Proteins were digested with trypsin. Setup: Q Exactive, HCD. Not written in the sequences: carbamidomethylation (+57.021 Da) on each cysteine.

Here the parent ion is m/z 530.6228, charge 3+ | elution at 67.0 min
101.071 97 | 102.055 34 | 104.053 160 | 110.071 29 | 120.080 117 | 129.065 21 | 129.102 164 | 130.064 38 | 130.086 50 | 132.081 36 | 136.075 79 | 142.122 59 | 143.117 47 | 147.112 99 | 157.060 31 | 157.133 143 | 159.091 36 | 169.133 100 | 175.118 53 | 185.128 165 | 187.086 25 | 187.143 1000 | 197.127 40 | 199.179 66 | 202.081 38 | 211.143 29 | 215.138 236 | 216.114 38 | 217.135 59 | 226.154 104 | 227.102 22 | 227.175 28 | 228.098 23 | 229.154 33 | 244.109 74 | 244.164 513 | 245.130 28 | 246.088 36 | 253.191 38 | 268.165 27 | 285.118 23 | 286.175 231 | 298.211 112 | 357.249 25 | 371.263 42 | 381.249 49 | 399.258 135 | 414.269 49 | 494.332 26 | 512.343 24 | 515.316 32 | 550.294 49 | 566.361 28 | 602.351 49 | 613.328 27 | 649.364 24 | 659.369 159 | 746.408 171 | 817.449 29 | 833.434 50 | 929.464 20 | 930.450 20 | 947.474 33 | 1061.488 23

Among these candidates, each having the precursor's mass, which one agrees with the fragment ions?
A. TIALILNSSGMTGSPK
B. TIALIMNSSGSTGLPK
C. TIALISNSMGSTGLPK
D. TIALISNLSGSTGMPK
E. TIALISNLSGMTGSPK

B
Matched fragment ions of the b and y series: 6 for A, 14 for B, 11 for C, 6 for D and 6 for E.

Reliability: 0.99
Annotated peaks: 104.053: Imm-M | 129.102: y1-H2O | 130.086: y1-NH3 | 147.112: y1 | 157.133: IA-CO internal | 185.128: IA internal | 187.143: a2 | 197.127: b2-H2O | 199.179: LI-CO internal | 202.081: NS internal | 211.143: LP internal | 215.138: b2 | 217.135: IM-CO internal | 226.154: y2-H2O | 227.175: LI internal | 244.164: y2 | 245.130: IM internal | 246.088: MN internal | 268.165: b3-H2O | 286.175: b3 | 298.211: IAL internal | 357.249: y3 | 371.263: a4 | 381.249: b4-H2O | 399.258: b4 | 414.269: y4 | 494.332: b5-H2O | 512.343: b5 | 515.316: y5 | 602.351: y6 | 659.369: y7 | 746.408: y8 | 833.434: y9 | 929.464: y10-H2O | 930.450: y10-NH3 | 947.474: y10 | 1061.488: y11-NH3